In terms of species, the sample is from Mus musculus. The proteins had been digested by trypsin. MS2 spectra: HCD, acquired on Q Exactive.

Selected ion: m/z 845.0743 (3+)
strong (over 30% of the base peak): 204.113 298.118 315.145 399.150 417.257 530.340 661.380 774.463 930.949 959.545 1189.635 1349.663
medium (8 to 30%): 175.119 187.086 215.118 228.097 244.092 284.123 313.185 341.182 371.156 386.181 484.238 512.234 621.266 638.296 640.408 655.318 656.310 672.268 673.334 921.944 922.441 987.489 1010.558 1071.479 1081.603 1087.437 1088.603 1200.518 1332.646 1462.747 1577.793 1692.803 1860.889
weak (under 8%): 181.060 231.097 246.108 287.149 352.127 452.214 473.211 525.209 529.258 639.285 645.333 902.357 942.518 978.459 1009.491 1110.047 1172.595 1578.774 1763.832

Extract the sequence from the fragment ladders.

The neutral mass of the precursor (m/z 845.0743, 3+) is 2532.201 Da.

y ions read from the C-terminal end; the starting point is water plus a proton (19.018):
y1 175.119: +156.101 = R
y 417.257: +242.138 = perhaps E + L/I, or K + N (order unknown)
y 530.340: +113.083 = L/I
y 661.380: +131.040 = M
y 774.463: +113.083 = L/I
y 959.545: +185.082 = perhaps A + N, or G + Q (order unknown)
y 1189.635: +230.090 = perhaps E + T, or M + V (order unknown)
y 1349.663: +160.028 = C(+57.02)
y 1462.747: +113.084 = L/I
y 1692.803: +230.056 = maybe D + D
y 1763.832: +71.029 = A
y 1860.889: +97.057 = P
Step from the last y ion to MH+: 672.32 = a gap that this step does not resolve

b ladder as read from the N-terminus, with a proton (1.007) as the base:
b2 315.145: +314.138 = perhaps Q + W (order unknown)
b3 386.181: +71.036 = A
b4 473.211: +87.030 = S
b6 673.334: +200.123 = perhaps L/I + S, or T + V (order unknown)
b 1071.479: +398.145 = a gap that this step does not resolve

These steps get as far as (314.138 Da)AS(200.123 Da)PA(230.056 Da)LC(+57.02)(230.090 Da)(185.082 Da)LML(242.138 Da)R, leaving the gaps open. I and L are not distinguished.

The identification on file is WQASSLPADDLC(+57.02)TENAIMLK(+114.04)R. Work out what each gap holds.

- WQ: calculated 314.138, observed 314.138
- SL: calculated 200.116, observed 200.123
- DD: calculated 230.054, observed 230.056
- TE: calculated 230.090, observed 230.090
- NA: calculated 185.080, observed 185.082
- K(+114.04): calculated 242.138, observed 242.138
Total: 2532.210 Da calculated, 2532.201 Da from the precursor.

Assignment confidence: 99%
Assignments:
mz,ion
930.949,y_15++
661.380,y_4
774.463,y_5
315.145,b_2
298.118,b_2-NH3
399.150,int PADD
1189.635,y_9
959.545,y_7
1349.663,y_10
530.340,y_3
417.257,y_2
1860.889,y_15
175.119,y_1
673.334,b_6
244.092,int EN
512.234,int PADDL
386.181,b_3
284.123,int PAD
922.441,y_15-NH3++
987.489,y_16++
228.097,int ASS-H2O
655.318,b_6-H2O
672.268,int PADDLC(+57.02)
1332.646,y_10-NH3
921.944,y_15-H2O++
1462.747,y_11
1071.479,b_10
1692.803,y_13
287.149,a_2
246.108,int ASS
1763.832,y_14
645.333,a_6
1110.047,y_19++
473.211,b_4
942.518,y_7-NH3
231.097,int TE